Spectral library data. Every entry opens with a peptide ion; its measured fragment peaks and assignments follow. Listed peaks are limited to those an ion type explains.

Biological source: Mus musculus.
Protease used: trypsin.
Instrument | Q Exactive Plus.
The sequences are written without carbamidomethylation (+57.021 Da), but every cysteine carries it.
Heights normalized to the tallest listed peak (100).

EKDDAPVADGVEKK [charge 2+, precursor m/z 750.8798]
* MZ:129.102 I:71 ann:y1-H2O
* MZ:147.113 I:14 ann:y1
* MZ:240.134 I:55 ann:b2-H2O
* MZ:258.145 I:11 ann:b2
* MZ:275.207 I:23 ann:y2
* MZ:355.161 I:15 ann:b3-H2O
* MZ:373.173 I:9 ann:b3
* MZ:404.250 I:13 ann:y3
* MZ:470.186 I:16 ann:b4-H2O
* MZ:488.197 I:12 ann:b4
* MZ:541.227 I:22 ann:b5-H2O
* MZ:559.234 I:12 ann:b5
* MZ:560.342 I:33 ann:y5
* MZ:675.367 I:14 ann:y6
* MZ:686.361 I:4 ann:y13²⁺
* MZ:741.878 I:19 ann:prec-H2O²⁺
* MZ:746.407 I:20 ann:y7
* MZ:941.411 I:10 ann:b9
* MZ:942.527 I:100 ann:y9
* MZ:1013.569 I:23 ann:y10
* MZ:1128.598 I:17 ann:y11
* MZ:1226.562 I:8 ann:b12
* MZ:1243.617 I:31 ann:y12
Match confidence: 99%

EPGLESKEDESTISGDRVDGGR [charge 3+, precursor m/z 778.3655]
* MZ:171.112 I:7 ann:int(GL)
* MZ:175.118 I:8 ann:y1
* MZ:199.107 I:6 ann:a2
* MZ:209.092 I:29 ann:b2-H2O
* MZ:268.165 I:6 ann:int(PGL)
* MZ:289.162 I:100 ann:y3
* MZ:300.156 I:7 ann:int(GLE)
* MZ:330.182 I:10 ann:y6²⁺
* MZ:379.200 I:34 ann:b4-H2O
* MZ:508.240 I:11 ann:b5-H2O
* MZ:595.268 I:7 ann:b6-H2O
* MZ:610.308 I:7 ann:y12²⁺
* MZ:674.826 I:25 ann:y13²⁺
* MZ:732.333 I:18 ann:y14²⁺
* MZ:772.361 I:48 ann:prec-H2O³⁺
* MZ:796.860 I:26 ann:y15²⁺
* MZ:860.913 I:26 ann:y16²⁺
* MZ:901.409 I:11 ann:y9-NH3
* MZ:904.425 I:37 ann:y17²⁺
* MZ:959.937 I:10 ann:y18-H2O²⁺
* MZ:967.432 I:7 ann:b9-H2O
* MZ:968.942 I:22 ann:y18²⁺
* MZ:969.450 I:39 ann:y18²⁺ M+1
* MZ:1013.969 I:9 ann:b19-H2O²⁺
* MZ:1054.006 I:8 ann:y20²⁺
Match confidence: 99%

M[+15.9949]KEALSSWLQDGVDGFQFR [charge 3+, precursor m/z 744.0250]
* MZ:159.092 I:71 ann:imm(W)
* MZ:175.119 I:44 ann:y1
* MZ:270.144 I:44 ann:int(LSS-H2O)
* MZ:288.155 I:30 ann:int(LSS)
* MZ:589.304 I:25 ann:b5
* MZ:654.335 I:85 ann:y5
* MZ:769.363 I:100 ann:y6
* MZ:868.427 I:14 ann:y7
* MZ:925.447 I:74 ann:y8
* MZ:949.449 I:38 ann:b8
* MZ:1040.471 I:61 ann:y9
* MZ:1151.527 I:34 ann:y10-NH3
* MZ:1168.547 I:33 ann:y10
Match confidence: 99%